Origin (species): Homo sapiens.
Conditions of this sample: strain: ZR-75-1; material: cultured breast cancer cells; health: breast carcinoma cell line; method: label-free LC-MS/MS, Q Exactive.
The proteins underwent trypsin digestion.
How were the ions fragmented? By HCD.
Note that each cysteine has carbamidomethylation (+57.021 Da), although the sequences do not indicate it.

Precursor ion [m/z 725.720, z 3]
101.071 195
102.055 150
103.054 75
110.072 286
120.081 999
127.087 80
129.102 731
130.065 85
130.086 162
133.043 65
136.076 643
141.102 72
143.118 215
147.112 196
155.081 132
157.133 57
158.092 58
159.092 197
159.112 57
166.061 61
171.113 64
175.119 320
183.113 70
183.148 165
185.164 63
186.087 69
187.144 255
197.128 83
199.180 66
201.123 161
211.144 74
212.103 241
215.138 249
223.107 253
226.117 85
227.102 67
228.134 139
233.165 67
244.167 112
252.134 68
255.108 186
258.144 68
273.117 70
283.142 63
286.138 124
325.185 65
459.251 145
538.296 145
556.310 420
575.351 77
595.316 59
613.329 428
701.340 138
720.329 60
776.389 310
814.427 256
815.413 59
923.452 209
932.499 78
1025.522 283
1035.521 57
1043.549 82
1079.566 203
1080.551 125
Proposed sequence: KSLEGADLPNLLFYGPPGTGK with an M+1 precursor - high
PTMs: none | Theoretical neutral mass: 2173.1419 Da | Cleavages seen: 10 of 20 | Source protein: Replication factor C subunit 4 (RFC4, P35249) | Stretches of unproven order: K1-G5, A6-D7, P9-N10, P17-G20
Explained peaks:
101.071 195 none
102.055 150 imm. E
103.054 75 none
110.072 286 none
120.081 999 imm. F
127.087 80 int GP-CO
129.102 731 y1-H2O
130.065 85 none
130.086 162 y1-NH3
133.043 65 none
136.076 643 imm. Y
141.102 72 none
143.118 215 none
147.112 196 y1
155.081 132 int GP
157.133 57 none
158.092 58 none
159.092 197 none
159.112 57 none
166.061 61 none
171.113 64 none
175.119 320 none
183.113 70 int SL-H2O
183.148 165 int LP-CO
185.164 63 none
186.087 69 none
187.144 255 none
197.128 83 none
199.180 66 none
201.123 161 int SL
211.144 74 int LP
212.103 241 int PN
215.138 249 none
223.107 253 none
226.117 85 none
227.102 67 none
228.134 139 int NL
233.165 67 none
244.167 112 none
252.134 68 int GPP
255.108 186 none
258.144 68 b5++
273.117 70 none
283.142 63 none
286.138 124 none
325.185 65 int LPN
459.251 145 y5
538.296 145 y6-H2O
556.310 420 y6
575.351 77 none
595.316 59 y7-H2O
613.329 428 y7
701.340 138 b7
720.329 60 none
776.389 310 y8
814.427 256 b8
815.413 59 none
923.452 209 y9
932.499 78 none
1025.522 283 b10
1035.521 57 none
1043.549 82 none
1079.566 203 none
1080.551 125 none